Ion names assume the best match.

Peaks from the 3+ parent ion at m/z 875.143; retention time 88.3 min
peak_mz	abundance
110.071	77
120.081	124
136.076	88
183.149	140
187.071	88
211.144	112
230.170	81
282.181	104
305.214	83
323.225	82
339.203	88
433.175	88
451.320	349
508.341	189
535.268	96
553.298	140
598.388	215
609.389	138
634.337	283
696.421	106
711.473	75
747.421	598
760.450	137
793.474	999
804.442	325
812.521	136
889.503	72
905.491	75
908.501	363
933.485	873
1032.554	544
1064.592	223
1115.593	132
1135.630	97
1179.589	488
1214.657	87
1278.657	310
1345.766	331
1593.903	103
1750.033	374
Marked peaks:
183.149 int(PL-CO)
187.071 int(GE)
211.144 int(PL)
282.181 int(PLA)
305.214 cleaved tag
339.203 int(PLAG)
433.175 int(GEVM(+15.99))
451.320 y1+
508.341 y2+
535.268 b2+
553.298 int(PLAGVD)
609.389 y3+
634.337 b3+
696.421 y4+
747.421 b4+
793.474 y5+
804.442 b5+
905.491 a6+
908.501 y6+
933.485 b6+
1032.554 b7+
1064.592 y8+
1115.593 b8-CH4SO+
1135.630 y9+
1179.589 b8+
1214.657 b9-CH4SO+
1278.657 b9+
1345.766 y11+
Call: (+304.21)-DDVIGEVM(+15.99)VPLAGVDPSTGK(+304.21)
Assignment confidence: 0.99
Mods: a TMTpro tag on the N-terminus, oxidation on M8 and a TMTpro tag on K20
Backbone bonds with an ion: 16 of 19
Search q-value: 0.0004
From protein: Synaptotagmin-11 (Syt11, O08835)
Protein positions: 254-273
Measured neutral mass: 2622.407 Da
Residues whose order the peaks leave open: D1-D2, P10-L11, G13-V14

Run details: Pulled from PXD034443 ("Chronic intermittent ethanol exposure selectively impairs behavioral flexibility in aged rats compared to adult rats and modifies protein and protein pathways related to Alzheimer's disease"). The analysed material came from Rattus norvegicus. Conditions of this sample: material: hippocampus; time: young adult (8 weeks old at start); tmt mix: ethanol gavage and water gavage rats; fraction: 20. Proteolytic enzyme: trypsin. The instrument used was Q Exactive HF.